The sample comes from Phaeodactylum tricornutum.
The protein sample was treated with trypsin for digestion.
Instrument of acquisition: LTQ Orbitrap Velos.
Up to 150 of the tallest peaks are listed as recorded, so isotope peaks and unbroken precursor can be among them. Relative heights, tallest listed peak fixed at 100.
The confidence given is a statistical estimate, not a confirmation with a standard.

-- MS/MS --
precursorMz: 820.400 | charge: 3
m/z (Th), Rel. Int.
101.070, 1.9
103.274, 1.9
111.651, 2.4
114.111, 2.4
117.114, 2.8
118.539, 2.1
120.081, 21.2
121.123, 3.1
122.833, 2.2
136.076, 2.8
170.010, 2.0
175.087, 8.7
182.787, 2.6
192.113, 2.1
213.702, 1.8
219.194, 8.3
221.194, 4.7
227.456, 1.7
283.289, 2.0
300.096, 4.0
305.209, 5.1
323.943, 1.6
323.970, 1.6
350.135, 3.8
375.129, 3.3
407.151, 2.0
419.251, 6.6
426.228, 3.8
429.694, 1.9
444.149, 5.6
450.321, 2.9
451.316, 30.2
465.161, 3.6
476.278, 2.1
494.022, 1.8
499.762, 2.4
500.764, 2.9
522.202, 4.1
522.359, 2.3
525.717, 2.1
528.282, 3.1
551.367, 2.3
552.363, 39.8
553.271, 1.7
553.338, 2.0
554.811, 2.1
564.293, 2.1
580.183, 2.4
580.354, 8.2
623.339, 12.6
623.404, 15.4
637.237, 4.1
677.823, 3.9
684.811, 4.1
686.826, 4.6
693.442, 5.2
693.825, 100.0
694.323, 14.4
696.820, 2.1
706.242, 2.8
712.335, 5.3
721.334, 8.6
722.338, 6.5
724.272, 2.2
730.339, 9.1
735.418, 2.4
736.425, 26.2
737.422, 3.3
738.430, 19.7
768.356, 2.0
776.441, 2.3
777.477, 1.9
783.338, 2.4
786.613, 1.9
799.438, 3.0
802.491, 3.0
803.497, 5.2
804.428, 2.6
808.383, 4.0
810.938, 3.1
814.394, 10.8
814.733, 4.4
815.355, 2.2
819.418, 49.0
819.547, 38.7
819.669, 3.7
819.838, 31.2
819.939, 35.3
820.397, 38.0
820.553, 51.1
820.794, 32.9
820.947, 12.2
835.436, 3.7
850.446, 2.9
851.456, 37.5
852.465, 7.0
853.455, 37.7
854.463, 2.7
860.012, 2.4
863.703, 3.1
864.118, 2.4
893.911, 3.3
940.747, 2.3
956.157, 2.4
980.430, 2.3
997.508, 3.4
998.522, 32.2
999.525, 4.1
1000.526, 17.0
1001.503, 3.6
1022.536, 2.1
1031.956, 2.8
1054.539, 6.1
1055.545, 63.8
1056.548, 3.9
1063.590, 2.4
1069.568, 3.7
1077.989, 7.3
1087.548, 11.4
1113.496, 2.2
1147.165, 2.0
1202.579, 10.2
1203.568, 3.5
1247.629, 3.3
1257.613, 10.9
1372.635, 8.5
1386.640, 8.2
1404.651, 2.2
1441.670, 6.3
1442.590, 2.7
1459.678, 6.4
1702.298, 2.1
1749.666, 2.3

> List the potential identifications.
1. (itraq8)-NGFIDFGW(ox)DSFDDATK(itraq8) [0.90]

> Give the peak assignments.
reporter (114.111) | reporter (117.114) | whole tag (305.209) | int(DSF) (350.135) | int(GW(ox)D) (375.129) | b1 (419.251) | y1 (451.316) | int(DSFD) (465.161) | b2 (476.278) | y6^2+ (500.764) | y2 (552.363) | b3 (623.339) | y3 (623.404) | y9-18^2+ (693.825) | y9-18^2+ iso1 (694.323) | b4 (736.425) | b4 iso1 (737.422) | y4 (738.430) | p-18^3+ (814.394) | p-18^3+ iso1 (814.733) | p^3+ (820.397) | y5-18 (835.436) | b5 (851.456) | b5 iso1 (852.465) | y5 (853.455) | y5 iso1 (854.463) | b6 (998.522) | b6 iso1 (999.525) | y6 (1000.526) | b7 (1055.545) | b7 iso1 (1056.548) | y7 (1087.548) | y8 (1202.579) | b8 (1257.613) | b9 (1372.635) | y9-18 (1386.640) | y9 (1404.651) | b10-18 (1441.670) | b10 (1459.678)